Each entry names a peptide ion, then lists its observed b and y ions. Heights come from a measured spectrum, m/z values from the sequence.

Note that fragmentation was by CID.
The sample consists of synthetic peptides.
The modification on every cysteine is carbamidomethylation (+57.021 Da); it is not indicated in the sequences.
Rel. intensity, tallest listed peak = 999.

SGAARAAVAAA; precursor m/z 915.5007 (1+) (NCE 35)
287.1350	40	b4
443.2361	390	b5
514.2732	120	b6
585.3104	150	b7
629.3729	130	y7
684.3787	260	b8
700.4100	90	y8
755.4158	470	b9
771.4471	110	y9
826.4530	999	b10
828.4686	40	y10

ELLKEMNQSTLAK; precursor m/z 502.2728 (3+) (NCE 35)
147.1128	20	y1
218.1499	40	y2
242.6601	40	b4 2+
243.1339	40	b2
260.1605	20	y5 2+
324.1898	140	y6 2+
331.2340	40	y3
356.2180	20	b3
372.7017	60	b6 2+
381.2112	120	y7 2+
429.7231	140	b7 2+
432.2816	120	y4
446.7315	40	y8 2+
484.3130	999	b4
493.7524	400	b8 2+
511.2528	120	y9 2+
519.3137	400	y5
537.2684	100	b9 2+
575.3002	519	y10 2+
631.8423	80	y11 2+
647.3723	200	y6
688.3843	20	y12 2+
744.3961	40	b6
761.4152	80	y7

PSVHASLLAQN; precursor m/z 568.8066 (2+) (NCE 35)
185.0921	10	b2
261.1194	90	y2
284.1605	20	b3
332.1565	140	y3
346.6899	10	b7 2+
403.2320	140	b8 2+
421.2194	90	b4
427.2299	30	y8 2+
438.7505	230	b9 2+
445.2405	200	y4
476.7642	30	y9 2+
492.2565	170	b5
502.7798	999	b10 2+
520.2802	110	y10 2+
558.3246	110	y5
579.2885	60	b6
645.3566	90	y6
692.3726	230	b7
716.3937	90	y7
805.4567	569	b8
853.4526	30	y8
876.4938	410	b9
952.5211	20	y9
1004.5524	130	b10

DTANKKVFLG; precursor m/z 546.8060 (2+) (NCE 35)
189.1234	230	y2
217.0819	140	b2
288.1190	100	b3
329.6796	20	b6 2+
336.1918	110	y3
379.2138	70	b7 2+
402.1619	100	b4
403.2502	120	y7 2+
435.2602	90	y4
438.7687	599	y8 2+
452.7480	160	b8 2+
489.2926	999	y9 2+
509.2900	250	b9 2+
530.2569	130	b5
563.3552	160	y5
658.3519	120	b6
691.4501	140	y6
757.4203	230	b7
805.4930	170	y7
876.5302	110	y8
904.4887	190	b8

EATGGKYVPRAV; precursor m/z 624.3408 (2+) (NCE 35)
201.0870	34	b2
345.2245	34	y3
352.7081	17	y6 2+
416.1776	51	b5
416.7556	68	y7 2+
442.2773	999	y4
445.2664	68	y8 2+
452.2322	34	b9 2+
473.7771	254	y9 2+
524.3009	626	y10 2+
530.2827	440	b10 2+
541.3456	626	y5
544.2725	169	b6
559.8195	898	y11 2+
565.8013	186	b11 2+
704.4090	999	y6
707.3359	135	b7
806.4043	305	b8
832.5040	152	y7
889.5254	152	y8
903.4570	17	b9
946.5469	152	y9
1047.5946	68	y10
1118.6317	34	y11

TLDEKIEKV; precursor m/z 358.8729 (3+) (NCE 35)
188.1155	20	y3 2+
215.1390	120	b2
244.6576	20	y4 2+
308.7050	10	y5 2+
330.1660	80	b3
373.2263	150	y6 2+
430.7398	999	y7 2+
487.2819	150	y8 2+
488.3079	60	y4
616.4028	10	y5

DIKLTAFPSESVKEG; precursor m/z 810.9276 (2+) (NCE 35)
333.1768	100	y3
357.2133	40	b3
368.1796	10	y7 2+
416.7060	10	y8 2+
432.2453	30	y4
443.7553	20	b8 2+
470.2973	210	b4
487.2713	10	b9 2+
490.2402	10	y9 2+
519.2773	80	y5
525.7587	40	y10 2+
551.7926	30	b10 2+
571.3450	100	b5
576.2826	20	y11 2+
595.3086	40	b11 2+
632.8246	20	y12 2+
642.3821	160	b6
644.8428	50	b12 2+
648.3199	70	y6
696.8721	430	y13 2+
708.8903	80	b13 2+
735.3519	300	y7
753.4141	999	y14 2+
773.4116	519	b14 2+
789.4505	400	b7
832.4047	809	y8
886.5033	40	b8
973.5353	40	b9
979.4731	559	y9
1050.5103	320	y10
1102.5779	90	b10
1151.5579	559	y11
1189.6100	70	b11
1264.6420	320	y12
1288.6783	180	b12
1392.7369	20	y13
1416.7733	30	b13

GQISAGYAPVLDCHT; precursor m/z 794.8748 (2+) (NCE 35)
257.1244	10	y2
299.1714	40	b3
386.2034	30	b4
417.1551	60	y3
457.2405	60	b5
514.2620	70	b6
532.1820	130	y4
566.7582	30	y10 2+
602.2768	30	y11 2+
645.2661	200	y5
677.3253	280	b7
702.3348	230	y13 2+
735.3457	280	b14 2+
744.3345	60	y6
748.3624	559	b8
766.3641	150	y14 2+
841.3873	999	y7
845.4152	20	b9
912.4244	629	y8
944.4836	120	b10
1057.5676	200	b11
1075.4877	230	y9
1132.5092	579	y10
1172.5946	50	b12
1203.5463	160	y11
1290.5784	210	y12
1403.6624	40	y13

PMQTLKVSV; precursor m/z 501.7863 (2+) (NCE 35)
205.1183	368	y2
216.6445	53	y4 2+
229.1005	500	b2
273.1865	26	y5 2+
304.1867	92	y3
323.7103	145	y6 2+
350.1965	39	b6 2+
357.1591	539	b3
387.7396	79	y7 2+
399.7307	342	b7 2+
432.2816	381	y4
443.2468	723	b8 2+
453.2599	66	y8 2+
458.2068	197	b4
545.3657	250	y5
571.2908	355	b5
646.4134	618	y6
699.3858	210	b6
774.4720	999	y7
798.4542	500	b7
885.4863	184	b8
905.5125	184	y8